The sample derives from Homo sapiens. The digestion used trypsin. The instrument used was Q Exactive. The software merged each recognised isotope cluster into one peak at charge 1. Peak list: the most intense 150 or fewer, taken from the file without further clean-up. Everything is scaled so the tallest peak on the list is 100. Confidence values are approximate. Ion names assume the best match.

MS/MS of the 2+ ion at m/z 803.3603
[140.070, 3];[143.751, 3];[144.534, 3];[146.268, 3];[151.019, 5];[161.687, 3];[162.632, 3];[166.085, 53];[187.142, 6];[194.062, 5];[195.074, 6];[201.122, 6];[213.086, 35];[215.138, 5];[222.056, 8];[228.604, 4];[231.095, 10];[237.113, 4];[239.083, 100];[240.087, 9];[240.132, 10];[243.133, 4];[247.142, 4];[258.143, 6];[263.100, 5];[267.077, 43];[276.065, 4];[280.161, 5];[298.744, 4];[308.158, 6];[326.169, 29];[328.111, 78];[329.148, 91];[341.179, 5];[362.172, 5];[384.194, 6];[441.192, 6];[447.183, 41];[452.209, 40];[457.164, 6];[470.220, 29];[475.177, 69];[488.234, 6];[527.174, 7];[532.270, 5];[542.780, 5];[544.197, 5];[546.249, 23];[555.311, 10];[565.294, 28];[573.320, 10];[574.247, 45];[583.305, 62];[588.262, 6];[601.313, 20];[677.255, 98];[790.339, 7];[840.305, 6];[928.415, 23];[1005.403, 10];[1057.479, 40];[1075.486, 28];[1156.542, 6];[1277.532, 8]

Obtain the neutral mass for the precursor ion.
Mass (neutral) 1604.706 Da, computed as (m/z − 1.00728) × 2.

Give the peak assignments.
y1 166.09
b2-H2O 213.09
b2 231.10
internal-LGS-H2O 240.13
internal-LGS 258.14
b3-H2O 326.17
internal-PDD 328.11
y2 329.15
internal-LPDD 441.19
b5-H2O 470.22
internal-PDDF 475.18
b5 488.23
a6 573.32
internal-PDDFV 574.25
b6-H2O 583.31
b6 601.31
internal-PDDFVC 677.26
b9 928.42
y8 1005.40
b10-H2O 1057.48
b10 1075.49
b11-H2O 1156.54

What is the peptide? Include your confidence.
ETLGSLPDDFVCYF
Assignment confidence: 99%

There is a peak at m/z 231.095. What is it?
The m/z 231.095 peak is b2, meaning the first 2 residues (ET), charge 1+.

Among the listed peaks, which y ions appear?
y1, y2 and y8.